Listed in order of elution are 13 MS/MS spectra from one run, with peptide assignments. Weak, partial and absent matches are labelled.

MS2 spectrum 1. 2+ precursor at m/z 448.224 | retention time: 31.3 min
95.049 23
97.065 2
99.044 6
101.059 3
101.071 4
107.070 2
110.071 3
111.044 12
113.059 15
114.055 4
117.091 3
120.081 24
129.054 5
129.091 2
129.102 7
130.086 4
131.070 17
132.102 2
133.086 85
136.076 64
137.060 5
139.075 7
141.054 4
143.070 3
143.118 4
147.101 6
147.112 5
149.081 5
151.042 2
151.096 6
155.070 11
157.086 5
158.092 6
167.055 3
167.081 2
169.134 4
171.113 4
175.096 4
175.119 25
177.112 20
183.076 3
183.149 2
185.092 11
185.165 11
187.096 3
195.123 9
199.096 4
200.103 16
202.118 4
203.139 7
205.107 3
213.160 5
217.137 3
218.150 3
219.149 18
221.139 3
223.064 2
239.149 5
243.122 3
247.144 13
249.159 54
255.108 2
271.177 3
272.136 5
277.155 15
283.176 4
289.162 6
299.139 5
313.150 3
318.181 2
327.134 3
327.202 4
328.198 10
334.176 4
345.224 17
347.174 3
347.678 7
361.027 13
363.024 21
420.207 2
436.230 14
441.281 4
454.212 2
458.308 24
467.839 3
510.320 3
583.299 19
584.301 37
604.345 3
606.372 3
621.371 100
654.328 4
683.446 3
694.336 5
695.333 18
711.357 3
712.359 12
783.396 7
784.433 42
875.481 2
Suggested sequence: (+42.01)-AAQFFNR
Probability correct: 90%
Formula: C41H58N12O11
Observed mass: 894.433 Da
Identified fragments:
mz,ion
175.119,y1
289.162,y2
436.230,y3
583.299,y4
711.357,y5
114.055,b1
185.092,b2
313.150,b3
158.092,y1-NH3
272.136,y2-NH3
694.336,y5-NH3
167.081,b2-H2O
101.071,imm(Q)
120.081,imm(F)

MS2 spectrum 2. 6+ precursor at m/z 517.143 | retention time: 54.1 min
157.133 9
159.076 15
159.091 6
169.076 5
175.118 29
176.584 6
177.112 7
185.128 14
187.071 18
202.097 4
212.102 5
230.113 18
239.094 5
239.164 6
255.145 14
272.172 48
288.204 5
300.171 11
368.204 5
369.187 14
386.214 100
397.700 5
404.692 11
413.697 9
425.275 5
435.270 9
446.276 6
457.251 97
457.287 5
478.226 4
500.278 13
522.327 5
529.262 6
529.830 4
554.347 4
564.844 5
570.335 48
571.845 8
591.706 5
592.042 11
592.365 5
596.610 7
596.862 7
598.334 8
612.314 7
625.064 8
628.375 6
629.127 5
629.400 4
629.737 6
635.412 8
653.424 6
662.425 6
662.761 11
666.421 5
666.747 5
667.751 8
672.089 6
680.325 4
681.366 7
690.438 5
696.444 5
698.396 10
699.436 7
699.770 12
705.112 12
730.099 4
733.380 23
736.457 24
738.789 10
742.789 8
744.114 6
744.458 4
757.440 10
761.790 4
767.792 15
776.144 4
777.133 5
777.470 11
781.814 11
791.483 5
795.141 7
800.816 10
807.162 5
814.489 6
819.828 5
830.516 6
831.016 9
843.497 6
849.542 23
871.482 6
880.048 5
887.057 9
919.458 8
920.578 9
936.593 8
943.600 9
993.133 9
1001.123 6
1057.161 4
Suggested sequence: ADTQLLLLRLTKGEISKHGLLVQLANPR
Probability correct: 90%
Formula: C138H241N41O39
From protein: Protein cup (cup, Q9VMA3)
Protein positions: 852-879
Species: Drosophila melanogaster
Observed mass: 3096.814 Da
Identified fragments:
mz,ion
175.118,y1
272.172,y2
386.214,y3
457.251,y4
570.335,y5
698.396,y6
744.114,y20^3+
187.071,b2
529.262,b5
730.099,b20^3+
767.792,b21^3+
800.816,b22^3+
843.497,b23^3+
255.145,y2-NH3
368.204,y3-H2O
369.187,y3-NH3
681.366,y6-NH3
159.076,a2
212.102,internal-NP
230.113,internal-TQ
Another precursor seems to contribute: LAITLVYLK, 2+, precursor 517.34. Ions: b2 185.128, y4 522.327, y5 635.412, y6 736.457, y7 849.542, y8 920.578

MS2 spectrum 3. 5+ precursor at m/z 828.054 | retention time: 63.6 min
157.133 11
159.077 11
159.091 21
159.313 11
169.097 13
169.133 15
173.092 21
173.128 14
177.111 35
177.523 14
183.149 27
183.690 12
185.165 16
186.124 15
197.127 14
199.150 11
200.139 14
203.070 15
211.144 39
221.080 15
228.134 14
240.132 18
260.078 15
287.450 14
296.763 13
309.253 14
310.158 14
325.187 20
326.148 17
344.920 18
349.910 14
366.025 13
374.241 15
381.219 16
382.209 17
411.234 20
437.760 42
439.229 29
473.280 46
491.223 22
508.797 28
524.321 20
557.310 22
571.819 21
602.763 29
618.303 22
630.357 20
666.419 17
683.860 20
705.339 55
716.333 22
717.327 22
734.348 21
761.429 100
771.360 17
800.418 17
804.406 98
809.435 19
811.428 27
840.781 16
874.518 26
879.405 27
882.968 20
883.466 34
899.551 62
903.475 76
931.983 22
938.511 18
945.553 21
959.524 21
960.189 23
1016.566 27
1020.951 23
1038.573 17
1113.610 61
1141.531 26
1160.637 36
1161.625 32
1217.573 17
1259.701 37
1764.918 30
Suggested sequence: RYALVSAIAASGVPALVQSKGHVIDGVSEFPLVVSDEVQK
Probability correct: 90%
Formula: C186H303N49O57
Observed mass: 4135.234 Da
Identified fragments:
mz,ion
374.241,y3
618.303,y5
705.339,y6
804.406,y7
903.475,y8
1016.566,y9
1113.610,y10
557.310,y10^2+
761.429,b7
381.219,b7^2+
874.518,b8
437.760,b8^2+
945.553,b9
473.280,b9^2+
508.797,b10^2+
1160.637,b12
1259.701,b13
630.357,b13^2+
959.524,b29^3+
571.819,b12-H2O^2+
325.187,internal-GVPA

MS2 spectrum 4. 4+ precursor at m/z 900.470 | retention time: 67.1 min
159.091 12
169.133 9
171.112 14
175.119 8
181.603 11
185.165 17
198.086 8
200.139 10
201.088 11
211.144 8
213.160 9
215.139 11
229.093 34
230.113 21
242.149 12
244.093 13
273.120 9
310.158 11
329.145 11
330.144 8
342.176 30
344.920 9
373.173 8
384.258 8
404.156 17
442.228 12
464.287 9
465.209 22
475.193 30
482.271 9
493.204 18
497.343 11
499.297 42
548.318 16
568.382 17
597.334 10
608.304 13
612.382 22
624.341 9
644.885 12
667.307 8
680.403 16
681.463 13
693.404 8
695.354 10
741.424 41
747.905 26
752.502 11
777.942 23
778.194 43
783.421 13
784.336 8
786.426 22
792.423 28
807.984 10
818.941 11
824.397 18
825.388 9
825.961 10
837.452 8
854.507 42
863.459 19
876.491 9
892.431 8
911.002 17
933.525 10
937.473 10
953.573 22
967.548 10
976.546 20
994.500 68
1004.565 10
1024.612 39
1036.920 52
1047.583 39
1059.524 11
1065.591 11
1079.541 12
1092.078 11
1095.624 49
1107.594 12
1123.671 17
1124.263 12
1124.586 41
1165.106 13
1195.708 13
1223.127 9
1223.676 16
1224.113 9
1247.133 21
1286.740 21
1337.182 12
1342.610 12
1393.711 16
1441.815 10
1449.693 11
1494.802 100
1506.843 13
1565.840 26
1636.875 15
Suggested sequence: NNILAALGTENTRPSC(+57.02)AAQC(+57.02)VAYVAVIELPINR
Probability correct: 90%
Formula: C154H256N46O49S2
From protein: Importin subunit beta (Fs(2)Ket, O18388)
Protein positions: 99-131
Species: Drosophila melanogaster
Observed mass: 3597.851 Da
Identified fragments:
mz,ion
175.119,y1
499.297,y4
612.382,y5
741.424,y6
854.507,y7
953.573,y8
1024.612,y9
1123.671,y10
1286.740,y11
1124.263,y31^3+
229.093,b2
342.176,b3
597.334,b6
892.431,b17^2+
482.271,y4-NH3
242.149,internal-ALG

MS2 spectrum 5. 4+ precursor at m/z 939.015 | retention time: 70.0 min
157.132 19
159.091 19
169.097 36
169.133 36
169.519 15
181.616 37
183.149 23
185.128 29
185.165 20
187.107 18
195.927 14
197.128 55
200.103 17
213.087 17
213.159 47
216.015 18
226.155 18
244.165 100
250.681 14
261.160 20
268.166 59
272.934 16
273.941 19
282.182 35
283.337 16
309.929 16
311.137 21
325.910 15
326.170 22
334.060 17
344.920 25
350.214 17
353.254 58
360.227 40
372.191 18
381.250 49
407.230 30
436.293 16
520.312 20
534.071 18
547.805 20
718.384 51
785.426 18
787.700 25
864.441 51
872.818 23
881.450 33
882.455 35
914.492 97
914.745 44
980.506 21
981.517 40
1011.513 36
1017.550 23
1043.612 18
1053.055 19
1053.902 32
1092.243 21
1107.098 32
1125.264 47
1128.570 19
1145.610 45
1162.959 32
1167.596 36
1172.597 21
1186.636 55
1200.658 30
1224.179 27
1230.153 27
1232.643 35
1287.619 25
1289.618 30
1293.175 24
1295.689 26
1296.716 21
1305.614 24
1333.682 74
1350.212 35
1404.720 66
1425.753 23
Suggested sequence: VPAIVDGKFQLGESVSIVRYLADKGVFSEQLYPK
Probability correct: 90%
Formula: C174H274N42O50
From protein: Glutathione S transferase T1 (GstT1, Q7K0B6)
Protein positions: 56-89
Species: Drosophila melanogaster
Observed mass: 3752.031 Da
Identified fragments:
mz,ion
244.165,y2
407.230,y3
520.312,y4
864.441,y7
1011.513,y8
1167.596,y10
1295.689,y11
1107.098,y19^2+
1293.175,y23^2+
197.128,b2
268.166,b3
381.250,b4
226.155,y2-H2O
169.133,a2
353.254,a4
282.182,internal-PAI

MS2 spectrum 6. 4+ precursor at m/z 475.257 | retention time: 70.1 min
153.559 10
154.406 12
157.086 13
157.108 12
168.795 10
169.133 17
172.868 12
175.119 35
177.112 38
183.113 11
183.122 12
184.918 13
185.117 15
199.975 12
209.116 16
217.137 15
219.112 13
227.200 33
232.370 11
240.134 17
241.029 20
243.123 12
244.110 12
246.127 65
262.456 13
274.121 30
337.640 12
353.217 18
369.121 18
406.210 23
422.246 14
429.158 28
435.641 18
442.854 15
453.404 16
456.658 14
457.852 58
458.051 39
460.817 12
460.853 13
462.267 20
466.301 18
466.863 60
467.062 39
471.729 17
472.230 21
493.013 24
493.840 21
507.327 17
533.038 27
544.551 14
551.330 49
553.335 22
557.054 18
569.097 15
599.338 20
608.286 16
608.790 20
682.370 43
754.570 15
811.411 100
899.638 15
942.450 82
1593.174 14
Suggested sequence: QKISLLC(+57.02)LMEMTFKR
Probability correct: 99%
Formula: C83H144N22O22S3
From protein: 26S proteasome non-ATPase regulatory subunit 13 (Rpn9, Q7KMP8)
Protein positions: 275-289
Species: Drosophila melanogaster
Observed mass: 1896.999 Da
Identified fragments:
mz,ion
175.119,y1
551.330,y4
682.370,y5
811.411,y6
406.210,y6^2+
942.450,y7
471.729,y7^2+
608.286,y9^2+
422.246,b7^2+
157.108,y1-H2O
240.134,b2-NH3
353.217,b3-NH3
177.112,b3-NH3^2+
553.335,b5-NH3
608.790,y9^2+ isotope

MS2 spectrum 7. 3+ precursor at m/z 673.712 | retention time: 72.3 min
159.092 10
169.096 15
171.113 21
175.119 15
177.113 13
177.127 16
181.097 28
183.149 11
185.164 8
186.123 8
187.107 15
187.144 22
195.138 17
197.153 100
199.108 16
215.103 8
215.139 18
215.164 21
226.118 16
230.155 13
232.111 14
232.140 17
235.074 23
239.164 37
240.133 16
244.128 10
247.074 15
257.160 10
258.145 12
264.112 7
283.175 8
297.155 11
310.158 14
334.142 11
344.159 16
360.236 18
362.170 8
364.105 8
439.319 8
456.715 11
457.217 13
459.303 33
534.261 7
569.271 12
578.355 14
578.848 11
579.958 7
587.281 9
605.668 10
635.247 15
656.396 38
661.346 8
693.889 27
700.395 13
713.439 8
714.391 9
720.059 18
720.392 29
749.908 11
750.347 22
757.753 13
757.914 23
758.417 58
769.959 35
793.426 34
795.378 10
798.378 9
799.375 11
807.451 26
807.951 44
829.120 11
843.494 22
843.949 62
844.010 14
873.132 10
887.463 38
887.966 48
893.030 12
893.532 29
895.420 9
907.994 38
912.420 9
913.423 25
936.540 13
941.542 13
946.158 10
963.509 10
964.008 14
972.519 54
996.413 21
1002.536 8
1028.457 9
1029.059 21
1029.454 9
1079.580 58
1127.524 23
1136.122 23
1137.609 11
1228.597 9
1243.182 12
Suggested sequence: M(+15.99)SVFNLGVVFGPTLLRPR
Probability correct: 90%
Formula: C93H151N25O23S
From protein: Rho GTPase-activating protein Graf (Graf, X2JDY8)
Protein positions: 544-561
Species: Drosophila melanogaster
Observed mass: 2018.114 Da
Identified fragments:
mz,ion
175.119,y1
578.355,y10^2+
656.396,y12^2+
769.959,y14^2+
843.494,y15^2+
893.030,y16^2+
936.540,y17^2+
235.074,b2
334.142,b3

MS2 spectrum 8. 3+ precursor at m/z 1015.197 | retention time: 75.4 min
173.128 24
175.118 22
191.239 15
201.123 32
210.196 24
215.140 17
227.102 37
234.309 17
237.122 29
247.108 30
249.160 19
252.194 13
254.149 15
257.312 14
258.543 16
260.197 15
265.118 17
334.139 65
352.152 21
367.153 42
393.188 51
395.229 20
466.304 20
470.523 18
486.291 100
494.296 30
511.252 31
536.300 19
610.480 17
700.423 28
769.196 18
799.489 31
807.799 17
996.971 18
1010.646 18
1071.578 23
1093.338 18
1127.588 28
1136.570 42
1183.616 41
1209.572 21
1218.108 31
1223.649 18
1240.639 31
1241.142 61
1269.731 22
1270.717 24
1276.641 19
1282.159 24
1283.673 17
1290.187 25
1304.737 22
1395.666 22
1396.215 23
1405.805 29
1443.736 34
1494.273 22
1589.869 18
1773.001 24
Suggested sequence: YTSLVNGYTC(+57.02)IC(+57.02)LTKLDILDTLPEIK
Probability correct: 90%
Formula: C136H223N31O43S2
Observed mass: 3042.569 Da
Identified fragments:
mz,ion
260.197,y2
486.291,y4
700.423,y6
1269.731,y11
1183.616,y20^2+
1240.639,y21^2+
1290.187,y22^2+
265.118,b2
352.152,b3
247.108,b2-H2O
334.139,b3-H2O
237.122,a2
1241.142,y21^2+ isotope

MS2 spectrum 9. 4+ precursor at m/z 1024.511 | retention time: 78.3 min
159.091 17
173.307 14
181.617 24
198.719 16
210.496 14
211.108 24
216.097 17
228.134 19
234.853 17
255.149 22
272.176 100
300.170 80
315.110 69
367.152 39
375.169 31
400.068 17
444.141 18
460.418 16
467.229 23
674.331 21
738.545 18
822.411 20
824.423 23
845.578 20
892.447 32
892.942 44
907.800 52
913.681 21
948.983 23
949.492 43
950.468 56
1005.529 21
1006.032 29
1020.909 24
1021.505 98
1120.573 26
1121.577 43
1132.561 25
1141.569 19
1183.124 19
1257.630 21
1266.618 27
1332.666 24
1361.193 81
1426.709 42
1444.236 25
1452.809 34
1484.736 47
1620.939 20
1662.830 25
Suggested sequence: WIVQM(+15.99)VNELDMPFDTIHLIGQNVGAHVAGAAAQEFTR
Probability correct: 80%
Also possible: WIVQMVNELDM(+15.99)PFDTIHLIGQNVGAHVAGAAAQEFTR (10%)
The site of the modification is ambiguous.
From protein: Vitellogenin-1 (Yp1, P02843)
Protein positions: 234-270
Species: Drosophila melanogaster
Observed mass: 4094.015 Da
Identified fragments, assuming the first:
mz,ion
822.411,y7
950.468,y9
1021.505,y10
1120.573,y11
1257.630,y12
892.447,y18^2+
948.983,y19^2+
1005.529,y20^2+
300.170,b2
674.331,b5
467.229,y9-NH3^2+
272.176,a2
228.134,internal-VGA
375.169,internal-VQM(+15.99)
159.091,imm(W)
892.942,y18^2+ isotope
949.492,y19^2+ isotope
1006.032,y20^2+ isotope

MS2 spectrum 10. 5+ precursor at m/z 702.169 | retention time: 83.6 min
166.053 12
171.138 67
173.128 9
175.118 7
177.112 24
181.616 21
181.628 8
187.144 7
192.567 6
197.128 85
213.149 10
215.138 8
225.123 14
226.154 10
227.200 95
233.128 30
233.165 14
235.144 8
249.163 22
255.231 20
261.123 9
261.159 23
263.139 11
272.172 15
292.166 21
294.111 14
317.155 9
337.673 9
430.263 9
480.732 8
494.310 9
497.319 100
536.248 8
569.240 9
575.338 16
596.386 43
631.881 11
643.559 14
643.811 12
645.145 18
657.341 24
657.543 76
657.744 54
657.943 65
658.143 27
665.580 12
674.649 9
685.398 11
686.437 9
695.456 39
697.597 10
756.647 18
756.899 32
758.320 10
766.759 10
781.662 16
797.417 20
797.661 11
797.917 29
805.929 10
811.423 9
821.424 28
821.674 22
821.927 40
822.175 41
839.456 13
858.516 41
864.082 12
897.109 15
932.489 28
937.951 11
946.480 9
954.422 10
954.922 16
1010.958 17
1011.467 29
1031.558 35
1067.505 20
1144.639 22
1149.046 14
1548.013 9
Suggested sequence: (-17.03)-QIPYTMM(+15.99)KFAC(+57.02)FERTVELLYKYVVPKPR
Probability correct: 45%
Also possible: (-17.03)-QIPYTM(+15.99)MKFAC(+57.02)FERTVELLYKYVVPKPR (45%)
The site of the modification is ambiguous.
From protein: Phosphate carrier protein, mitochondrial (Mpcp2, Q9XZE4)
Protein positions: 224-251
Species: Drosophila melanogaster
Observed mass: 3505.809 Da
Identified fragments, assuming the first:
mz,ion
175.118,y1
272.172,y2
497.319,y4
249.163,y4^2+
596.386,y5
695.456,y6
858.516,y7
575.338,y9^2+
631.881,y10^2+
657.341,y26^5+
225.123,b2
197.128,a2
657.543,y26^5+ isotope
657.744,y26^5+ 2nd isotope
657.943,y26^5+ 3rd isotope

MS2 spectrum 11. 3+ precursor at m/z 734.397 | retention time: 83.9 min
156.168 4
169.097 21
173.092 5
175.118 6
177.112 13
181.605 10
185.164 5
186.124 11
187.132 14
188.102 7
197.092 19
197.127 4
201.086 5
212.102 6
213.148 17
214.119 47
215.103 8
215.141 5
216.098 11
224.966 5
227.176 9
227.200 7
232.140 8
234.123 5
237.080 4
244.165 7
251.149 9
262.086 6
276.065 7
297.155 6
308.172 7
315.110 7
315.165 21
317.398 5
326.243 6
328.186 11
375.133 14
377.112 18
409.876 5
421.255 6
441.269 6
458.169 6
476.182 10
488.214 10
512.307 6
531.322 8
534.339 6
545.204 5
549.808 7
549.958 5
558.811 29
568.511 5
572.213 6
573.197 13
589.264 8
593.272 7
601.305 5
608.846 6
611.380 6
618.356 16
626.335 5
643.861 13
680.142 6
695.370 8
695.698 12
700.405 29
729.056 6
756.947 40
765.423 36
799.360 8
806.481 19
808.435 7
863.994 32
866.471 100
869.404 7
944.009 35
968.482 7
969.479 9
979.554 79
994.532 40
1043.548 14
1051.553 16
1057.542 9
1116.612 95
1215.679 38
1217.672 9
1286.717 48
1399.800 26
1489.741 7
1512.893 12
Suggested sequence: VNTC(+57.02)DVLLAVHLTFSSVLGR
Probability correct: 99%
Formula: C97H161N27O29S
From protein: Myb-binding protein 1A (Mybbp1A, Q9W5E4)
Protein positions: 259-278
Species: Drosophila melanogaster
Observed mass: 2200.169 Da
Identified fragments:
mz,ion
175.118,y1
232.140,y2
531.322,y5
618.356,y6
765.423,y7
866.471,y8
979.554,y9
1116.612,y10
558.811,y10^2+
1215.679,y11
1286.717,y12
643.861,y12^2+
1399.800,y13
700.405,y13^2+
1512.893,y14
756.947,y14^2+
806.481,y15^2+
863.994,y16^2+
944.009,y17^2+
994.532,y18^2+
1051.553,y19^2+
214.119,b2
315.165,b3
549.808,y10-H2O^2+
197.092,b2-NH3
297.155,b3-H2O
458.169,b4-NH3
572.213,b5-H2O
573.197,b5-NH3
968.482,b9-H2O
186.124,a2
188.102,internal-NT-CO
197.127,internal-LT-H2O
215.103,internal-DV
215.141,internal-LT
216.098,internal-NT
227.176,internal-LL
251.149,internal-HL
262.086,internal-TC(+57.02)
276.065,internal-C(+57.02)D
308.172,internal-AVH
326.243,internal-VLL
328.186,internal-DVL
375.133,internal-C(+57.02)DV
377.112,internal-TC(+57.02)D
421.255,internal-LAVH
441.269,internal-DVLL
476.182,internal-TC(+57.02)DV
488.214,internal-C(+57.02)DVL
969.479,b9-H2O isotope

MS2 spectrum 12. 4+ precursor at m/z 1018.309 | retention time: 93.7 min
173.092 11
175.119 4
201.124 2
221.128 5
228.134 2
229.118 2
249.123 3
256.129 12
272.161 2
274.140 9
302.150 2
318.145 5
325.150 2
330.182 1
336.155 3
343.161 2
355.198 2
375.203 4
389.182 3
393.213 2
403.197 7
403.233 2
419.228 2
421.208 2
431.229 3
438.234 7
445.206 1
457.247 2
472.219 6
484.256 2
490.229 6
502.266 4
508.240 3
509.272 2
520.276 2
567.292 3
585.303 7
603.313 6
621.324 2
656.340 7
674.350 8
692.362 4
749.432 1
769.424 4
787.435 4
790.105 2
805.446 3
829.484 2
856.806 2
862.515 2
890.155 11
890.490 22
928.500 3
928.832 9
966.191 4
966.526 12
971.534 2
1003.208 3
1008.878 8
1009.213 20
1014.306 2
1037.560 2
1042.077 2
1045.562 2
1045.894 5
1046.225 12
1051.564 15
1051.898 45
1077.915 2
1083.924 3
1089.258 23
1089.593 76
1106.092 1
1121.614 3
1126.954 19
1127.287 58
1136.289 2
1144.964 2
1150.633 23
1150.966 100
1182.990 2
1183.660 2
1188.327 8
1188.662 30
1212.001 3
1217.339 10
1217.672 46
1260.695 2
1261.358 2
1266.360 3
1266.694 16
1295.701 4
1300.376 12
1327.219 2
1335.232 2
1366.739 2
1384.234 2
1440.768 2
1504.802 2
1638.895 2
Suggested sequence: TATFSIAILQQIDTSIREC(+57.02)QALILAPTRELATQIQR
Probability correct: 90%
Formula: C177H301N51O56S
Observed mass: 4069.207 Da
Identified fragments:
mz,ion
175.119,y1
829.484,y7
1106.092,y19^2+
890.155,y23^3+
928.500,y24^3+
966.191,y25^3+
1008.878,y26^3+
1051.564,y27^3+
1089.258,y28^3+
1126.954,y29^3+
1150.633,y30^3+
1188.327,y31^3+
1217.339,y32^3+
1266.360,y33^3+
173.092,b2
274.140,b3
421.208,b4
508.240,b5
621.324,b6
692.362,b7
805.446,b8
1295.701,y11-NH3
1366.739,y12-NH3
256.129,b3-H2O
403.197,b4-H2O
490.229,b5-H2O
603.313,b6-H2O
674.350,b7-H2O
787.435,b8-H2O
393.213,a4
272.161,internal-SIA
318.145,internal-TFS-H2O
336.155,internal-TFS
419.228,internal-FSIA
890.490,y23^3+ isotope
966.526,y25^3+ isotope
1009.213,y26^3+ isotope
1051.898,y27^3+ isotope
1089.593,y28^3+ isotope
1127.287,y29^3+ isotope
1188.662,y31^3+ isotope

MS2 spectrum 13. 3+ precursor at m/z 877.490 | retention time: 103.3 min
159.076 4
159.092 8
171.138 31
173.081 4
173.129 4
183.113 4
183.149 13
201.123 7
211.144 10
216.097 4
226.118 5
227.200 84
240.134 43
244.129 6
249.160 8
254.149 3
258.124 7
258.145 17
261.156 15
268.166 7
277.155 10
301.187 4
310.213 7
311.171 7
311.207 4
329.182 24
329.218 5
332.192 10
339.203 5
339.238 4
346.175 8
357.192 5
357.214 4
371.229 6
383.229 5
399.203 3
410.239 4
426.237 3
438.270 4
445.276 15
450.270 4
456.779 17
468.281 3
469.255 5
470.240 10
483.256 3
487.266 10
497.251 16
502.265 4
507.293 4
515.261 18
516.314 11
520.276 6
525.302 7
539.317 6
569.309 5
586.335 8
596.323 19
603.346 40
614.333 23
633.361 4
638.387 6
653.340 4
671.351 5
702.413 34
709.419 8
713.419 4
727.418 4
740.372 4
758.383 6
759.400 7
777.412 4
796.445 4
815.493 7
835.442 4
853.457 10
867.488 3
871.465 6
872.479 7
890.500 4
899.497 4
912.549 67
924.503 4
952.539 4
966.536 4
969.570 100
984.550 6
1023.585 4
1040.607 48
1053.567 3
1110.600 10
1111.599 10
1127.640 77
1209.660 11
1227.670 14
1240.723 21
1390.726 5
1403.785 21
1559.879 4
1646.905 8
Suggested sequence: GTVAWVGSLLSGVYLSAGPIVSALANK
Probability correct: 99%
Formula: C121H196N30O35
From protein: GH22266p (Dmel\CG13907, Q9W0L6)
Protein positions: 114-140
Species: Drosophila melanogaster
Observed mass: 2629.448 Da
Identified fragments:
mz,ion
261.156,y2
332.192,y3
445.276,y4
516.314,y5
603.346,y6
702.413,y7
815.493,y8
912.549,y9
456.779,y9^2+
969.570,y10
1040.607,y11
1127.640,y12
1240.723,y13
1403.785,y14
1559.879,y16
1646.905,y17
159.076,b2
258.145,b3
329.182,b4
515.261,b5
614.333,b6
671.351,b7
758.383,b8
871.465,b9
984.550,b10
1227.670,b13
1390.726,b14
244.129,y2-NH3
952.539,y10-NH3
1023.585,y11-NH3
240.134,b3-H2O
311.171,b4-H2O
497.251,b5-H2O
596.323,b6-H2O
653.340,b7-H2O
740.372,b8-H2O
853.457,b9-H2O
966.536,b10-H2O
1053.567,b11-H2O
1110.600,b12-H2O
1209.660,b13-H2O
301.187,a4
487.266,a5
586.335,a6
173.129,internal-TV-CO
183.113,internal-TV-H2O
183.149,internal-PI-CO
201.123,internal-TV
211.144,internal-PI
216.097,internal-SAG
226.118,internal-AGP
249.160,internal-YL-CO
258.124,internal-AW
268.166,internal-GPI
277.155,internal-YL
310.213,internal-PIV
339.203,internal-AGPI
357.192,internal-VAW
357.214,internal-VGSL
371.229,internal-GSLL
468.281,internal-PIVSA
159.092,imm(W)
1111.599,b12-H2O isotope

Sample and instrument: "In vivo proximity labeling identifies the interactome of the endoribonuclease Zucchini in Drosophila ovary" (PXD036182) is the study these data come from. Species of origin: Drosophila melanogaster. Experimental condition: material: ovary; extract: streptavidin-enriched biotinylated peptides. Enzymatic digestion was performed using trypsin. MS2 spectra: HCD, acquired on Orbitrap Eclipse.